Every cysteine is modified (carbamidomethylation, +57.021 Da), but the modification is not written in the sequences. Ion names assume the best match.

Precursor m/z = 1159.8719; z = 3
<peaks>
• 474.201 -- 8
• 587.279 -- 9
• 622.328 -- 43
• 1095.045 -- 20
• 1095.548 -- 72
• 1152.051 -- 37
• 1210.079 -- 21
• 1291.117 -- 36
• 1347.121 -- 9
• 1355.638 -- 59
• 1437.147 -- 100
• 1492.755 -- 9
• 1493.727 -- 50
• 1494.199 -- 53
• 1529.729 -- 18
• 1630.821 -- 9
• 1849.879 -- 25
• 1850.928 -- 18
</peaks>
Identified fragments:
m/z 622.328: y5+
m/z 1492.755: y12+
m/z 1849.879: y15+ +GYH
m/z 1095.045: y18++ +PLE
m/z 1152.051: y19++ +N
m/z 1291.117: y21++ +YD
m/z 1355.638: y22++ +E
m/z 1437.147: y23++ +Y
m/z 1493.727: y24++ +L
m/z 1347.121: y22-NH3++
m/z 474.201: b5-H2O+
m/z 587.279: b6-H2O+
Match: FDGTALYEYDNPLEGYHQDWNTLIYNLGR (good, 90%)
Modified residues: none
Monoisotopic mass: 3476.5949 Da
Error: -0.3 ppm
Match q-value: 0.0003
Source protein: 1,4-alpha-glucan branching enzyme GlgB (glgB, Q88FN1)
Observed mass: 3476.594 Da
Residues the ladder does not order: F1-A5, Y9-D10, P12-E14, G15-H17, Q18-I24, Y25-R29

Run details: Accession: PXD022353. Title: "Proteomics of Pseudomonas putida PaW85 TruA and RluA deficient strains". Source species: Pseudomonas putida KT2440. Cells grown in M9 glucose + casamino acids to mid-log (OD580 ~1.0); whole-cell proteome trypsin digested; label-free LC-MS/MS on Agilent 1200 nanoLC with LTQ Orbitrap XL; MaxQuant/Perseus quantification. Sample conditions: strain: PaW85 (KT2440 isogenic); material: whole cells; genotype: wild type; medium: M9 glucose + casamino acids; time: mid-log phase. Proteolysis: trypsin. Data were collected on LTQ Orbitrap XL.